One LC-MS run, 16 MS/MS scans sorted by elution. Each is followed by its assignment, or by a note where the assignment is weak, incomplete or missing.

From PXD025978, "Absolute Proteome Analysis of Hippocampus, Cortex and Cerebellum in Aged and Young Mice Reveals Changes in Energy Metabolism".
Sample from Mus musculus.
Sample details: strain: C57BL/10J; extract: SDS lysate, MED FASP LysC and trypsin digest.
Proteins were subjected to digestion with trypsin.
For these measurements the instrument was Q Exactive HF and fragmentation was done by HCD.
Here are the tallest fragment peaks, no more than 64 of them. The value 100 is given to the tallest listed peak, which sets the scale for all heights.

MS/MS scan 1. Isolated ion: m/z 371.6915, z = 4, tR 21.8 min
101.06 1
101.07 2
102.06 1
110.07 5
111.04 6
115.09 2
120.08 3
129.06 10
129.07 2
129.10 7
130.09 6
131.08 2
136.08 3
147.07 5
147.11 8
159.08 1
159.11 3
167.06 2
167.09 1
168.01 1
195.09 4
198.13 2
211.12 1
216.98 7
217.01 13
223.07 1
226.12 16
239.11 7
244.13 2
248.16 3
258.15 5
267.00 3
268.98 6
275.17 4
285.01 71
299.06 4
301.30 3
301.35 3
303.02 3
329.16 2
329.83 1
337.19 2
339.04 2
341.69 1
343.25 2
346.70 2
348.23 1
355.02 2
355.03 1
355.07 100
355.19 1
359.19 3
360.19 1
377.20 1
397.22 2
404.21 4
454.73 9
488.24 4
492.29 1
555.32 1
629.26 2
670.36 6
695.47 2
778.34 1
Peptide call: THIRLGDDAQETK
Match confidence: 90%
Elemental formula: C61H102N20O23 | Mass error: -3.9 ppm | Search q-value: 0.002 | Measured neutral mass: 1482.737 Da | Residues whose order the peaks leave open: T1-H2, I3-D7, A9-Q10
Annotated peaks: 101.07 = imm. Q, 102.06 = imm. E, 110.07 = imm. H, 129.10 = y1-H2O, 130.09 = y1-NH3, 147.11 = y1, 211.12 = a2, 239.11 = b2, 244.13 = y4-H2O^2+, 248.16 = y2, 359.19 = y3-H2O, 377.20 = y3, 397.22 = b7^2+, 454.73 = b8^2+, 488.24 = y4-NH3

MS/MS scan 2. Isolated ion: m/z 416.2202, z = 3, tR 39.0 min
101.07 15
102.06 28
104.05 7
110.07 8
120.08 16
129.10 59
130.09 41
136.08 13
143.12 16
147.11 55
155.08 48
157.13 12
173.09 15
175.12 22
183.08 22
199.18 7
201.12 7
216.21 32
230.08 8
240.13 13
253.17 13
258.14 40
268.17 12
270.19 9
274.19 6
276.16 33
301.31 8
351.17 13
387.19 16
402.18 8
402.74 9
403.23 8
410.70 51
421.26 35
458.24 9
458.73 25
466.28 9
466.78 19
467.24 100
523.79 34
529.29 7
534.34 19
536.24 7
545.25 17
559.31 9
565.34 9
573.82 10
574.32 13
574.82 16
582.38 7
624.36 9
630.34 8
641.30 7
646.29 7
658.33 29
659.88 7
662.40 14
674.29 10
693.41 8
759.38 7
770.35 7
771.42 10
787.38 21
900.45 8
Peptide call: EAILRQMEEK
Match confidence: 99%
Elemental formula: C52H91N15O18S | Mass error: +0.0 ppm | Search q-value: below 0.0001 | Measured neutral mass: 1245.639 Da | Residues whose order the peaks leave open: R5-Q6, M7-E8
Annotated peaks: 101.07 = imm. Q, 102.06 = a1, 104.05 = imm. M, 129.10 = y1-H2O, 130.09 = y1-NH3, 147.11 = y1, 173.09 = a2, 183.08 = b2-H2O, 258.14 = y2-H2O, 270.19 = int LR, 276.16 = y2, 387.19 = y3-H2O, 410.70 = y6^2+, 458.24 = y7-H2O^2+, 458.73 = y7-NH3^2+, 467.24 = y7^2+, 523.79 = y8^2+, 529.29 = int LRQM, 536.24 = y4, 545.25 = int RQME, 559.31 = y9^2+, 565.34 = b5-H2O, 646.29 = y5-H2O, 693.41 = b6-H2O

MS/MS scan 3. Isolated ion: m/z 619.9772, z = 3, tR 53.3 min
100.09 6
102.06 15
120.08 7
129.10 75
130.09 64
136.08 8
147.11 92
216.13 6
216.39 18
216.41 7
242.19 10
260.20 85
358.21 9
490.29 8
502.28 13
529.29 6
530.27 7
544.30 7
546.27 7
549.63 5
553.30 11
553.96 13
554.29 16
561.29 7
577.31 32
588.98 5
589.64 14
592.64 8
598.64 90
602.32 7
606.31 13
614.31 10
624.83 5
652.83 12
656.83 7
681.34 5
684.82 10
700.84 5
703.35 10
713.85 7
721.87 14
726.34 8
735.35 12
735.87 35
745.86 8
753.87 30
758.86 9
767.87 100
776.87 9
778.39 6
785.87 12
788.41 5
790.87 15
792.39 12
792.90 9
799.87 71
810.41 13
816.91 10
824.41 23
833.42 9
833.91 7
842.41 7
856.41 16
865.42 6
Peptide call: M[Oxidation]IREYRQM[Oxidation]VETELK
Match confidence: 90%
Elemental formula: C78H132N22O26S2 | Mass error: -1.4 ppm | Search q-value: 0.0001 | Measured neutral mass: 1856.910 Da | Residues whose order the peaks leave open: M1-E4, Y5-R6, Q7-E10
Annotated peaks: 102.06 = imm. E, 129.10 = y1-H2O, 130.09 = y1-NH3, 136.08 = imm. Y, 147.11 = y1, 242.19 = y2-H2O, 260.20 = y2, 490.29 = y4, 546.27 = b4, 598.64 = p-CH4SO^3+, 614.31 = p-NH3^3+, 624.83 = y10-CH4SO^2+, 656.83 = y10^2+, 684.82 = b10^2+, 726.34 = b11-H2O^2+, 735.35 = b11^2+, 790.87 = b12-H2O^2+, 799.87 = b12^2+, 856.41 = b13^2+, 865.42 = b6

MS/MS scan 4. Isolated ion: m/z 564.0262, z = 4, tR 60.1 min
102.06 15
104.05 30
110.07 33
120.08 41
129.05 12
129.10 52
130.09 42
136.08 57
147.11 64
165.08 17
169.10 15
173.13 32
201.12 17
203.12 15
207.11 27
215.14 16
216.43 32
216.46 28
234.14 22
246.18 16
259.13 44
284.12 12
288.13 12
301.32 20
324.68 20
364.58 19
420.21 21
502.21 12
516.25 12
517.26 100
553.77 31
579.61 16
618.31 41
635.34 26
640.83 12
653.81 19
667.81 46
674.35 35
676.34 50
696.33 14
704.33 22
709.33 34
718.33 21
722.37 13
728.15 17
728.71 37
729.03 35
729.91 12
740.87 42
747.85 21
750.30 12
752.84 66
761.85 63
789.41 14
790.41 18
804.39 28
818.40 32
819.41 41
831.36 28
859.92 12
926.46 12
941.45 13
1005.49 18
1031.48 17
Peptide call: RDYGEELRSPMTSLTPGESK
Match confidence: 99%
Elemental formula: C94H153N27O35S | Mass error: +0.6 ppm | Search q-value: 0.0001 | Measured neutral mass: 2252.076 Da | Residues whose order the peaks leave open: R1-E6, L7-S9, P10-M11, G17-E18
Annotated peaks: 102.06 = imm. E, 104.05 = imm. M, 129.10 = y1-H2O, 130.09 = y1-NH3, 136.08 = imm. Y, 147.11 = y1, 173.13 = int SL-CO, 201.12 = int SL, 215.14 = int LT, 234.14 = y2, 259.13 = y5^2+, 284.12 = int PGE, 420.21 = y4, 517.26 = y5, 553.77 = b9^2+, 579.61 = b15^3+, 618.31 = y6, 667.81 = b11^2+, 709.33 = b12-H2O^2+, 718.33 = b12^2+, 750.30 = b6, 752.84 = b13-H2O^2+, 761.85 = b13^2+, 818.40 = b14^2+, 859.92 = b15-H2O^2+

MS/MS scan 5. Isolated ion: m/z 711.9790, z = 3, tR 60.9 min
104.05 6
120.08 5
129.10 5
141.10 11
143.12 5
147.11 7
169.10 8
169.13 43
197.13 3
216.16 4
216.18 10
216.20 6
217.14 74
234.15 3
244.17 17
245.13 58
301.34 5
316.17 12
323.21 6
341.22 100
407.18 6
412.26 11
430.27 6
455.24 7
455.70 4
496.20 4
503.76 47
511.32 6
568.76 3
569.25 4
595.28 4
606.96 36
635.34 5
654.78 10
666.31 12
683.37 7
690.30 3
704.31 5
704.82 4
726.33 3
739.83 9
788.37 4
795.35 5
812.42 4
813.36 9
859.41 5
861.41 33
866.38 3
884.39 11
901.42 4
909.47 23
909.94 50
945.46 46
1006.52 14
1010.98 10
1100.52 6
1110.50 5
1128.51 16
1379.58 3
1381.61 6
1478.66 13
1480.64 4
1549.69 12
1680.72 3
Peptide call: AVSM[Oxidation]HEVNMEMAENDPVSK
Match confidence: 80%
Other possibilities: AVSMHEVNM[Oxidation]EMAENDPVSK 5%; something else 15%
Measured neutral mass: 2132.915 Da
Annotated peaks, assuming the first: 104.05 = imm. M, 129.10 = y1-H2O, 143.12 = a2, 147.11 = y1, 234.15 = y2, 412.26 = y4-H2O, 430.27 = y4, 788.37 = y7, 859.41 = y8, 866.38 = b8-H2O, 884.39 = b8
Likely co-fragmented peptide: IMAPPERDMSPPEGDVAPPK (3+), giving 244.17 = y2, 245.13 = b2, 316.17 = b3, 341.22 = y3, 511.32 = y5, 683.37 = y7, 812.42 = y8, 909.47 = y9, 1006.52 = y10, 1128.51 = b10

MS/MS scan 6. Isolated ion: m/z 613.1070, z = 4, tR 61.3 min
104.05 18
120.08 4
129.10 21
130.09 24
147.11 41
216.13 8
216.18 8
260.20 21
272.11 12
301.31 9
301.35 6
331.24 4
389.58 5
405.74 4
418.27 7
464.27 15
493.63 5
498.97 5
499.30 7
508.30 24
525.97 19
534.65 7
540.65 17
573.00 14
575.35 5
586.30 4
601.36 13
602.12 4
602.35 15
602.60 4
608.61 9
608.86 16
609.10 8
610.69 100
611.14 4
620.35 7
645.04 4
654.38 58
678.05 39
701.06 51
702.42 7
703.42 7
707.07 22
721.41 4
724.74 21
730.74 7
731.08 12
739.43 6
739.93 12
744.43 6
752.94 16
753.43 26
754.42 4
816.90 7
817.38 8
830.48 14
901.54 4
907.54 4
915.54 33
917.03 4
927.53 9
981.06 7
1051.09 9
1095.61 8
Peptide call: LRRAVSEVVRPASTPPIMASAIK
Match confidence: 90%
Elemental formula: C107H189N33O30S | Mass error: -0.4 ppm | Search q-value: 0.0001 | Measured neutral mass: 2448.399 Da | Residues whose order the peaks leave open: L1-R10, P11-T14
Annotated peaks: 104.05 = imm. M, 129.10 = y1-H2O, 130.09 = y1-NH3, 147.11 = y1, 260.20 = y2, 331.24 = y3, 389.58 = b10^3+, 418.27 = y4, 464.27 = y9^2+, 508.30 = b14^3+, 540.65 = b15^3+, 573.00 = b16^3+, 575.35 = b10-NH3^2+, 608.61 = p-H2O^4+, 608.86 = p-H2O^4+ iso1, 610.69 = b17^3+, 620.35 = y6, 654.38 = b18^3+, 678.05 = b19^3+, 702.42 = b13-H2O^2+, 707.07 = b20^3+, 730.74 = b21^3+, 731.08 = b21^3+ iso1, 752.94 = b14-H2O^2+, 753.43 = b14-NH3^2+, 830.48 = y8, 915.54 = b17^2+, 927.53 = y9, 981.06 = b18^2+, 1051.09 = b20-H2O^2+, 1095.61 = b21^2+

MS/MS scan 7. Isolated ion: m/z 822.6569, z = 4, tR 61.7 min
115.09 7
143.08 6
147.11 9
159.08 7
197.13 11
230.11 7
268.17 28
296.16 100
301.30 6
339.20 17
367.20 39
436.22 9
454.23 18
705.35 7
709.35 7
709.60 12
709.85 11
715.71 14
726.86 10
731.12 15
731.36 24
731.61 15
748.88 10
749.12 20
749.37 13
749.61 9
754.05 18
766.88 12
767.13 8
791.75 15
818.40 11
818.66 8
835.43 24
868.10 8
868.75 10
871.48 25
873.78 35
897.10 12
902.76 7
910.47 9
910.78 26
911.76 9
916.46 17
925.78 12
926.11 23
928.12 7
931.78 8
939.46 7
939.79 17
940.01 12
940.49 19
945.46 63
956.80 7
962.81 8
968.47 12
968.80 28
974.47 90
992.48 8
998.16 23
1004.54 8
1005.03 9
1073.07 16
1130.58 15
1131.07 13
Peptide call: [Gln->pyro-Glu]-QLAASSQDMIDHEHPESTRLTIRQAQVDK
Match confidence: 90%
Elemental formula: C137H223N43O49S | Mass error: -0.5 ppm | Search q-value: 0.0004 | Measured neutral mass: 3286.598 Da | Residues whose order the peaks leave open: Q1-A3, P15-D28
Annotated peaks: 115.09 = int AA-CO, 143.08 = int AA, 147.11 = y1, 159.08 = int AS, 197.13 = a2, 230.11 = int AAS, 268.17 = a3, 296.16 = b3, 339.20 = a4, 367.20 = b4, 436.22 = b5-H2O, 454.23 = b5, 715.71 = y18^3+, 754.05 = y19^3+, 791.75 = y20^3+, 818.40 = p-NH3^4+, 835.43 = y21^3+, 871.48 = y15^2+, 873.78 = y22^3+, 916.46 = y23^3+, 940.01 = y16^2+, 945.46 = y24^3+, 974.47 = y25^3+, 998.16 = y26^3+, 1004.54 = y17^2+, 1073.07 = y18^2+, 1130.58 = y19^2+

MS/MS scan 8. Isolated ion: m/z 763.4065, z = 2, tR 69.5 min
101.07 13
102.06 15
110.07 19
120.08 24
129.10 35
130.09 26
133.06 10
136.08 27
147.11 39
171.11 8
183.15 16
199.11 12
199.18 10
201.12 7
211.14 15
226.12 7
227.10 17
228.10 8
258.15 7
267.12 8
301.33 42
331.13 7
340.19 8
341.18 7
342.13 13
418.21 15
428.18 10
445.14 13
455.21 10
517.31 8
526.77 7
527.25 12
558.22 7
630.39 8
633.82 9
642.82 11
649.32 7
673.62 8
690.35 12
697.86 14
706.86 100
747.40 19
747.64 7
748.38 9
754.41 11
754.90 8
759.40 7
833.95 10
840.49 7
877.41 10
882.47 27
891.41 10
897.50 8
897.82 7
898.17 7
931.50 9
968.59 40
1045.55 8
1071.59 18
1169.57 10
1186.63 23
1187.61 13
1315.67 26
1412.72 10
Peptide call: LPEDCPQLLRVDK
Match confidence: 99%
Elemental formula: C66H112N18O21S | Mass error: +0.9 ppm | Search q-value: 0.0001 | Measured neutral mass: 1524.798 Da | Residues whose order the peaks leave open: P6-L9, R10-D12
Annotated peaks: 101.07 = imm. Q, 102.06 = imm. E, 129.10 = y1-H2O, 130.09 = y1-NH3, 147.11 = y1, 183.15 = a2, 199.11 = int PE-CO, 211.14 = b2, 226.12 = int PQ, 227.10 = int PE, 340.19 = b3, 342.13 = int PED, 445.14 = int PEDC, 455.21 = b4, 517.31 = y4, 558.22 = b5, 690.35 = b12^2+, 697.86 = y12-H2O^2+, 706.86 = y12^2+, 968.59 = y8, 1071.59 = y9, 1186.63 = y10, 1315.67 = y11, 1412.72 = y12

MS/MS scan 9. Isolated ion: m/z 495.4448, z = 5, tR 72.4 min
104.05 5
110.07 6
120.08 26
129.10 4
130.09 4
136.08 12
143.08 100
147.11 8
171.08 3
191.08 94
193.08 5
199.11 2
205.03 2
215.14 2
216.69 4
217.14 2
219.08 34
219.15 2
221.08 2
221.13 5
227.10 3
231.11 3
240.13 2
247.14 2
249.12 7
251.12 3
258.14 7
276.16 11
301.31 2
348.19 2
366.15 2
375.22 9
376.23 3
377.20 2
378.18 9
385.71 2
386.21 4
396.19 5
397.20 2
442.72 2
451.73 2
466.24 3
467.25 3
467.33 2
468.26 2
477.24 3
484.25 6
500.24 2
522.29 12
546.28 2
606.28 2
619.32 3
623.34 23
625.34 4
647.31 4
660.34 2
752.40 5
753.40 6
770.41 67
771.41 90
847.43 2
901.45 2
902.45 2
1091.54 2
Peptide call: ERPTYPELMQHPFFTVHESK
Match confidence: 90%
Elemental formula: C113H165N29O32S | Mass error: -0.8 ppm | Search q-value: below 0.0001 | Measured neutral mass: 2472.188 Da | Residues whose order the peaks leave open: E1-T4, P6-H11, P12-F13, F14-V16, H17-S19
Annotated peaks: 104.05 = imm. M, 110.07 = imm. H, 120.08 = imm. F, 129.10 = y1-H2O, 130.09 = y1-NH3, 136.08 = imm. Y, 147.11 = y1, 466.24 = b4-H2O, 484.25 = b4, 500.24 = y4, 546.28 = y9^2+, 606.28 = y10-NH3^2+, 619.32 = a5, 647.31 = b5, 847.43 = y7, 1091.54 = y9

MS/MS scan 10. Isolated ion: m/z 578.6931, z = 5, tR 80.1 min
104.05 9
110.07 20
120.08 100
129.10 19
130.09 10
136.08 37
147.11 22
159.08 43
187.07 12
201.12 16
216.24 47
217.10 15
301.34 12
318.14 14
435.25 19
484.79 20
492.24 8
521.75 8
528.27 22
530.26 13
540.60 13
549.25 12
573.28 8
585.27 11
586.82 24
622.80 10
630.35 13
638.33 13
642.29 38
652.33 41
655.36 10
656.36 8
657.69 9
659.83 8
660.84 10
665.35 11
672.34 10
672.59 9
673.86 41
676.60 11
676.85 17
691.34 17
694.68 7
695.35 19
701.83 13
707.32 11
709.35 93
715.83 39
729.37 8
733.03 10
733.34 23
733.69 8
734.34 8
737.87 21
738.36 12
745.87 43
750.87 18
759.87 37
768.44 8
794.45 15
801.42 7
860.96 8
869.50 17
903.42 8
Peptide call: DAYRSGGPDLHNFISSGFVTLGRGHTK
Match confidence: 99%
Elemental formula: C127H193N39O39 | Mass error: -0.9 ppm | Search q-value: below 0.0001 | Measured neutral mass: 2888.429 Da | Residues whose order the peaks leave open: D1-A2, Y3-G7, P8-D9, L10-H11, G17-F18, G22-T26
Annotated peaks: 110.07 = imm. H, 120.08 = imm. F, 129.10 = y1-H2O, 130.09 = y1-NH3, 136.08 = imm. Y, 147.11 = y1, 159.08 = a2, 187.07 = b2, 201.12 = int IS, 435.25 = y8^2+, 484.79 = y9^2+, 585.27 = b11^2+, 586.82 = y11^2+, 630.35 = y12^2+, 638.33 = y6-NH3, 642.29 = b12^2+, 655.36 = y6, 657.69 = y18^3+, 665.35 = y13-NH3^2+, 673.86 = y13^2+, 707.32 = b7, 715.83 = b13^2+, 768.44 = y7, 860.96 = y16^2+, 869.50 = y8

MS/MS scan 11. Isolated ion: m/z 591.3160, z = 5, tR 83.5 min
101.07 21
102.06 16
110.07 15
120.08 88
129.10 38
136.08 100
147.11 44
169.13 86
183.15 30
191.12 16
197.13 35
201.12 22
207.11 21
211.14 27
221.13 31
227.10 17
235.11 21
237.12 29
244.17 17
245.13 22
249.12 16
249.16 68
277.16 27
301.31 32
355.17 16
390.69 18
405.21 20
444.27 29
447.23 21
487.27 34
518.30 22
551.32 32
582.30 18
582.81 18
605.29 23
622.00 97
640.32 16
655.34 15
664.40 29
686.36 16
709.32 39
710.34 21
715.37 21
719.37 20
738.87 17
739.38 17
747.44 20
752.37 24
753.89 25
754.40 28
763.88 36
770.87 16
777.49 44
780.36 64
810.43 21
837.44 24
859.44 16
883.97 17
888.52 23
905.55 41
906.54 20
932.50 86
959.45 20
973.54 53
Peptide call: RPPDNEALPVPFLHAQRYVSGYGLQK
Match confidence: 90%
Elemental formula: C135H206N38O37 | Mass error: +1.0 ppm | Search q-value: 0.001 | Measured neutral mass: 2951.544 Da | Residues whose order the peaks leave open: R1-E6, P9-V10, H14-Q25
Annotated peaks: 101.07 = imm. Q, 102.06 = imm. E, 110.07 = imm. H, 120.08 = imm. F, 129.10 = y1-H2O, 136.08 = imm. Y, 147.11 = y1, 355.17 = b6^2+, 390.69 = b7^2+, 447.23 = b8^2+, 622.00 = y16^3+, 709.32 = b6, 715.37 = b13-NH3^2+, 752.37 = a7, 753.89 = y13^2+, 754.40 = y13^2+ iso1, 780.36 = b7, 810.43 = y14^2+, 883.97 = y15^2+, 932.50 = y16^2+
Likely co-fragmented peptide: LYQLLIQYK (2+), giving 277.16 = b2, 405.21 = b3, 518.30 = b4, 551.32 = y4, 664.40 = y5, 777.49 = y6

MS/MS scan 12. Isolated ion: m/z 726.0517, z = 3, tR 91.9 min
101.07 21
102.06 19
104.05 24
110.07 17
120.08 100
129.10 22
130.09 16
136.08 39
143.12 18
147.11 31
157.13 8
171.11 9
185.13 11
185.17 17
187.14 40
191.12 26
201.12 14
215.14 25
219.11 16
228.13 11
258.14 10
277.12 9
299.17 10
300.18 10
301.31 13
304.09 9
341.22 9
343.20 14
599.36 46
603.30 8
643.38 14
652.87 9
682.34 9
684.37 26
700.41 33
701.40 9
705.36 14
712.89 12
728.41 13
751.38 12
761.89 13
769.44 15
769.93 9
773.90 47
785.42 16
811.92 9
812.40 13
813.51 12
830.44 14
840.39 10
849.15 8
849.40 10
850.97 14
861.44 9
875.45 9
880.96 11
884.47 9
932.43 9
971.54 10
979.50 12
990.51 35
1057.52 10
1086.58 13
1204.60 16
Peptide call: AFEQYLNLEDSRLLSHLK
Match confidence: 90%
Elemental formula: C98H154N26O30 | Mass error: +0.4 ppm | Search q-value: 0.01 | Measured neutral mass: 2175.133 Da | Residues whose order the peaks leave open: A1-F2, E3-Q4, N7-L8, E9-L17
Annotated peaks: 101.07 = imm. Q, 102.06 = imm. E, 110.07 = imm. H, 120.08 = imm. F, 129.10 = y1-H2O, 130.09 = y1-NH3, 136.08 = imm. Y, 147.11 = y1, 191.12 = a2, 219.11 = b2, 341.22 = int LNL, 712.89 = y12^2+, 769.44 = y13^2+, 850.97 = y14^2+, 979.50 = b8

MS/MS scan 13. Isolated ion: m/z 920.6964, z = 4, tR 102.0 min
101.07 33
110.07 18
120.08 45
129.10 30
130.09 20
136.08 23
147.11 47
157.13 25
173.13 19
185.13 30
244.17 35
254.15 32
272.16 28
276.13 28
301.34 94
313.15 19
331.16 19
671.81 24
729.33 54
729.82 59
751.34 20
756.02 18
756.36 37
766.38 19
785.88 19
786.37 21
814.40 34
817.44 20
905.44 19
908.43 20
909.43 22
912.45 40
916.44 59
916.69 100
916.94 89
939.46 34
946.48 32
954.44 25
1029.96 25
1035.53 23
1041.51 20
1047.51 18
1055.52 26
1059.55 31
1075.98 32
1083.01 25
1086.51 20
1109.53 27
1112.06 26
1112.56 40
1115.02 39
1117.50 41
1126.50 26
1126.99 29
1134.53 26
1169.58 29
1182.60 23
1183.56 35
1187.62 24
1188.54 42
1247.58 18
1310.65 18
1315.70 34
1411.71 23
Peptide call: [Gln->pyro-Glu]-QLSDIEERHNHDLSSYQDTIQQLENELRGTK
Match confidence: 90%
Elemental formula: C154H243N47O58 | Mass error: +1.5 ppm | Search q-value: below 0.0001 | Measured neutral mass: 3678.756 Da | Residues whose order the peaks leave open: Q1-I5, E6-R8, H9-H11, S14-D18, Q22-L23, N25-T30
Annotated peaks: 101.07 = imm. Q, 110.07 = imm. H, 129.10 = y1-H2O, 130.09 = y1-NH3, 136.08 = imm. Y, 147.11 = y1, 671.81 = b11^2+, 729.33 = b12^2+, 729.82 = b12^2+ iso1, 751.34 = b19^3+, 785.88 = b13^2+, 786.37 = b13^2+ iso1, 817.44 = y7, 909.43 = y23^3+, 916.44 = p-NH3^4+, 916.69 = p-NH3^4+ iso1, 916.94 = p-NH3^4+ iso2, 946.48 = y8, 954.44 = b8, 1047.51 = y26^3+, 1055.52 = y18^2+, 1075.98 = b18^2+, 1112.06 = y19^2+, 1112.56 = y19^2+ iso1, 1117.50 = b19-H2O^2+, 1126.50 = b19^2+, 1169.58 = y20^2+, 1187.62 = y10, 1188.54 = b10-NH3, 1315.70 = y11

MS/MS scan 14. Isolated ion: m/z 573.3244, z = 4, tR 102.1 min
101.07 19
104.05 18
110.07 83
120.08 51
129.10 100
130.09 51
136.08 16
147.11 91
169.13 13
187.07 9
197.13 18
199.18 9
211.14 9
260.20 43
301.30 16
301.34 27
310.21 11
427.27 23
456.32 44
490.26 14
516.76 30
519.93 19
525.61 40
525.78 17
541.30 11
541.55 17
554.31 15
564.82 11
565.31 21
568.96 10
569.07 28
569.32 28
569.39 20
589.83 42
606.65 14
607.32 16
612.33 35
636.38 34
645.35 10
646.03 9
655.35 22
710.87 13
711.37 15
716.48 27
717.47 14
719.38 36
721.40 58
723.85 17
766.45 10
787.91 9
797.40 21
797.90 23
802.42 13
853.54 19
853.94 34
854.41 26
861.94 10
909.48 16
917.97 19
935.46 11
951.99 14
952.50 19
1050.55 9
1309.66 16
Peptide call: KPEERSPLVAAMQHFLPVLK
Match confidence: 99%
Elemental formula: C105H172N28O27S | Mass error: +0.8 ppm | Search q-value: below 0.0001 | Measured neutral mass: 2289.268 Da | Residues whose order the peaks leave open: P2-E3, E4-A10, P17-V18
Annotated peaks: 101.07 = imm. Q, 104.05 = imm. M, 110.07 = imm. H, 120.08 = imm. F, 129.10 = y1-H2O, 130.09 = y1-NH3, 147.11 = y1, 169.13 = int PV-CO, 197.13 = int PV, 211.14 = int PL, 260.20 = y2, 310.21 = int PLV, 427.27 = y7^2+, 456.32 = y4, 525.61 = b14^3+, 541.30 = y19^4+, 541.55 = y19^4+ iso1, 554.31 = b10^2+, 569.07 = p-NH3^4+, 569.32 = p-NH3^4+ iso1, 569.39 = y5, 589.83 = b11^2+, 612.33 = b16^3+, 646.03 = y17^3+, 655.35 = b12^2+, 710.87 = b13-NH3^2+, 711.37 = b13-NH3^2+ iso1, 716.48 = y6, 719.38 = b13^2+, 721.40 = y19^3+, 787.91 = b14^2+, 853.54 = y7, 909.48 = b16-NH3^2+, 917.97 = b16^2+

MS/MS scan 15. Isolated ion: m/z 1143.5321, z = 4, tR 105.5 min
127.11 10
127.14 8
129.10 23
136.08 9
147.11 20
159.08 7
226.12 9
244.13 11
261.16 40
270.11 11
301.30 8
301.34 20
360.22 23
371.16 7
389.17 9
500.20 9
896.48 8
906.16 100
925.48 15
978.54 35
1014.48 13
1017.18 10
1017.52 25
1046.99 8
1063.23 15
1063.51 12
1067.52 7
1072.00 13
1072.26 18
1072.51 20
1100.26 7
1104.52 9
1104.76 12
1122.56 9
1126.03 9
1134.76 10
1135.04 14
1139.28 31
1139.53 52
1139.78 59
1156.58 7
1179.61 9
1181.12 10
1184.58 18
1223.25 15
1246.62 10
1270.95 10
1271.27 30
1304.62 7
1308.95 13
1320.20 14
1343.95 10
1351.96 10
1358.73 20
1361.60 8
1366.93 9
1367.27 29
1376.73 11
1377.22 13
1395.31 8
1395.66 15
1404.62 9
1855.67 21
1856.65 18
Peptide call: ASETEENGSDSFMHSMDPQLERQVETIRNLVDSYMAIVNK
Match confidence: 90%
Elemental formula: C191H304N54O70S3 | Mass error: -1.3 ppm | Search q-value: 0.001 | Measured neutral mass: 4570.099 Da | Residues whose order the peaks leave open: A1-S2, E3-T4, G8-D10, S11-H14, S15-D17, P18-D32, S33-A36
Annotated peaks: 129.10 = y1-H2O, 136.08 = imm. Y, 147.11 = y1, 159.08 = b2, 226.12 = int PQ, 244.13 = y2-NH3, 261.16 = y2, 270.11 = b3-H2O, 360.22 = y3, 371.16 = b4-H2O, 389.17 = b4, 500.20 = b5-H2O, 906.16 = y23^3+, 925.48 = y8, 1017.18 = y26^3+, 1017.52 = y26^3+ iso1, 1122.56 = y10-NH3, 1139.28 = p-NH3^4+, 1139.53 = p-NH3^4+ iso1, 1139.78 = p-NH3^4+ iso2, 1181.12 = y20-NH3^2+, 1184.58 = y30^3+, 1270.95 = y33^3+, 1271.27 = y33^3+ iso1, 1308.95 = y34^3+, 1351.96 = y35^3+, 1358.73 = y23^2+, 1366.93 = b36^3+, 1367.27 = b36^3+ iso1, 1404.62 = b37^3+, 1855.67 = b17

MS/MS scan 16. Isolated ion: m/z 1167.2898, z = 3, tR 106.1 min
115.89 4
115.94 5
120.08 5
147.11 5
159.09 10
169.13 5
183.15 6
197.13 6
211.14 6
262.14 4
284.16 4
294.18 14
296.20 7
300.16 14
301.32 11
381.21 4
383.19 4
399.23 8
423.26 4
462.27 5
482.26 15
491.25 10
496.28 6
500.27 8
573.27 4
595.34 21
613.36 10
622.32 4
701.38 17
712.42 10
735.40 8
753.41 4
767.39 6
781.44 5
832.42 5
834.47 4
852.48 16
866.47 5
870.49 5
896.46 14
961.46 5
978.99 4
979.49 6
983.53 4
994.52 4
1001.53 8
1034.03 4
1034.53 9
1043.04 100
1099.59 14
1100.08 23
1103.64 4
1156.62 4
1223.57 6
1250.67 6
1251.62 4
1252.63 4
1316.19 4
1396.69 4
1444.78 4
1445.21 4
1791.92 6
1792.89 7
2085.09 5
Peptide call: DAIVTIVSAMSTIIPPVPLANPENQFRSDYIK
Match confidence: 90%
Elemental formula: C158H255N39O48S | Mass error: +1.2 ppm | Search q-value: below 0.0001 | Measured neutral mass: 3498.848 Da | Residues whose order the peaks leave open: D1-I3, S8-A9, S11-I13, P16-V17, P18-N21, P22-D29, Y30-I31
Annotated peaks: 120.08 = imm. F, 147.11 = y1, 169.13 = int PV-CO, 183.15 = int IP-CO, 197.13 = int PV, 211.14 = int IP, 294.18 = int PPV, 300.16 = b3, 381.21 = b4-H2O, 399.23 = b4, 423.26 = y3, 482.26 = b5-H2O, 500.27 = b5, 595.34 = b6-H2O, 613.36 = b6, 622.32 = int PLANPE, 712.42 = b7, 852.48 = b9-H2O, 870.49 = b9, 896.46 = y15^2+, 983.53 = b10-H2O, 994.52 = y17^2+, 1001.53 = b10, 1034.03 = y18-H2O^2+, 1034.53 = y18-NH3^2+, 1043.04 = y18^2+, 1099.59 = y19^2+, 1100.08 = y19^2+ iso1, 1396.69 = y11, 1791.92 = y15, 2085.09 = y18